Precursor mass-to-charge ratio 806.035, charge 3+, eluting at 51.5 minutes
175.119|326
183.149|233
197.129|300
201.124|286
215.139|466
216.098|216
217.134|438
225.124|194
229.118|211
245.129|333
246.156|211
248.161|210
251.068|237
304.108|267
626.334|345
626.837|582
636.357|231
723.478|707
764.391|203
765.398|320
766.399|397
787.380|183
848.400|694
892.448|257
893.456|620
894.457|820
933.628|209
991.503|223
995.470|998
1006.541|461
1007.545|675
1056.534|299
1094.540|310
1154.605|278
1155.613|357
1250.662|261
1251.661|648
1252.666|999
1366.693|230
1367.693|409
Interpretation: NTLQDMATAMGGMVFGDDALETK
Probability correct: 60%
Also possible: something unlisted (40%)
Measured neutral mass: 2415.083 Da
Peaks accounted for: 995.470 [y(9)], 848.400 [y(8)], 1094.540 [y(10)], 216.098 [b(2)], 248.161 [y(2)]

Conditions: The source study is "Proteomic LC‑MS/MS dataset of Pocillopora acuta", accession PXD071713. Source species: Pocillopora acuta. The sample: material: whole larvae (pool of 10); time: planula larva. Protease used: trypsin. MS2 spectra: HCD, acquired on Q Exactive HF.